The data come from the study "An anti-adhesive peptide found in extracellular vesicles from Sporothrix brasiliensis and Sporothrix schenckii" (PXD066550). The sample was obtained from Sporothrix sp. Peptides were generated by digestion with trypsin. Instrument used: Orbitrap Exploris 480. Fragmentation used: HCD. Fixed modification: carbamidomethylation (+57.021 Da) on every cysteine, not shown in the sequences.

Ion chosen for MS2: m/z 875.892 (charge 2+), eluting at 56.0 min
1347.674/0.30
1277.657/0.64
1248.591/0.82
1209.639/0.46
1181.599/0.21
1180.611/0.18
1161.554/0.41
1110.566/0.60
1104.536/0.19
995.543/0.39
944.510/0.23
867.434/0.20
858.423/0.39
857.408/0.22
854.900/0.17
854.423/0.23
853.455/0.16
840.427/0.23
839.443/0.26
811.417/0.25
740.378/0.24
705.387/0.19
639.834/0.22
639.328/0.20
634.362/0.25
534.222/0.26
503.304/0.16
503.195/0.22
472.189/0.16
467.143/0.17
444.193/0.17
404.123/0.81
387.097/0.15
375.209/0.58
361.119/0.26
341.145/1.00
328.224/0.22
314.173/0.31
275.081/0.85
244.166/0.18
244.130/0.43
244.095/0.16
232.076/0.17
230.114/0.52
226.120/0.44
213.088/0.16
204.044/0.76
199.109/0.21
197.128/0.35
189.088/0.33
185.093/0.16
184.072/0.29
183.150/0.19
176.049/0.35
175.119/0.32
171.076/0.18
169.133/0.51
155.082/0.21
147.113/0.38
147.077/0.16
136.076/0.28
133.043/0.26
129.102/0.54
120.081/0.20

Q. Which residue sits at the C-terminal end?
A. Lysine, K.

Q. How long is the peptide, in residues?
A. Number of residues: 15.

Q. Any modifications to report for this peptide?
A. Reportable modification: yes; carbamylation on the N-terminus.

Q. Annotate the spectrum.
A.
147.113,y(1) +K
375.209,y(3) +PM
503.304,y(4) +K
944.510,y(8)
1104.536,y(9) +C
1161.554,y(10) +G
1248.591,y(11) +S
1347.674,y(12) +V
204.044,b(1) +[Carbamyl]-C
275.081,b(2) +A
404.123,b(3) +E
503.195,b(4) +V
129.102,y(1)-H2O
176.049,a(1)
226.120,int. VSG-H2O
244.130,int. VSG
133.043,imm C(cam)

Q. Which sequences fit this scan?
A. [Carbamyl]-CAEVSGCGPWTKPMK
How sure: probable, 90%

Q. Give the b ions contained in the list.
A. b1, b2, b3 and b4.

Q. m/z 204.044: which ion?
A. mz=204.044; ion=b(1); description=the first residue (C), charge 1+

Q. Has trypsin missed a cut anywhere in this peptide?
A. It has none.

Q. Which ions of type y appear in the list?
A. y1, y3, y4, y8, y9, y10, y11 and y12.